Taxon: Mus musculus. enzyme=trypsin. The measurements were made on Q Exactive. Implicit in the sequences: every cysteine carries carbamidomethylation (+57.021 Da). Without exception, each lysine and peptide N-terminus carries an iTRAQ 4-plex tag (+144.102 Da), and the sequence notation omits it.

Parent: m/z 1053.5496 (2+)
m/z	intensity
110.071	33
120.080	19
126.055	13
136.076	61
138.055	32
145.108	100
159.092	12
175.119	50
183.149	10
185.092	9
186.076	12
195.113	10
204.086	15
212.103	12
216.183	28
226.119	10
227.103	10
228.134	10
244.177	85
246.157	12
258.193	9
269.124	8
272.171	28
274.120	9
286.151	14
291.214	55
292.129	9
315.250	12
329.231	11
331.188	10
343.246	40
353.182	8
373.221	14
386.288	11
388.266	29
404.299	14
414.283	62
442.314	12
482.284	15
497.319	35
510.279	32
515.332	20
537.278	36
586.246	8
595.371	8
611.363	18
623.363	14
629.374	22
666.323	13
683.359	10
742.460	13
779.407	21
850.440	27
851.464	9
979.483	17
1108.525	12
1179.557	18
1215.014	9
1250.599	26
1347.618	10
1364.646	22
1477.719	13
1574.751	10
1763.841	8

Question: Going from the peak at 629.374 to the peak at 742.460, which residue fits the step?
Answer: The interval measures 113.086 and matches leucine or isoleucine (L/I), residue mass 113.084.

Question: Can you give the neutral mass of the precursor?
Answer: With 1.00728 as the proton mass, (m/z − 1.00728) × 2 = 2105.085 Da.

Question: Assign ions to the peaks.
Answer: 175.119 is y1+; 537.278 is y4+; 666.323 is y5+; 779.407 is y6+; 850.440 is y7+; 979.483 is y8+; 1108.525 is y9+; 1179.557 is y10+; 1250.599 is y11+; 1364.646 is y12+; 1477.719 is y13+; 1763.841 is y16+; 244.177 is b1+; 343.246 is b2+; 414.283 is b3+; 515.332 is b4+; 629.374 is b5+; 742.460 is b6+; 286.151 is y2-NH3+; 1347.618 is y12-NH3+; 1574.751 is y14-NH3+; 497.319 is b4-H2O+; 611.363 is b5-H2O+; 216.183 is a1+; 315.250 is a2+; 386.288 is a3+; 228.134 is NL internal; 292.129 is YQ internal; 136.076 is imm(Y); 145.108 is intact tag

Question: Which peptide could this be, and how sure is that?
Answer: VVATNLNAAEEALEAYQR
Probability: 99%

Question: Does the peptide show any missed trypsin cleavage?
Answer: No missed sites.

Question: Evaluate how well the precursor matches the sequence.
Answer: The m/z calculates to 1053.5510, so the error is -1.3 ppm.

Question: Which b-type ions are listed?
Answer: b1, b2, b3, b4, b5 and b6.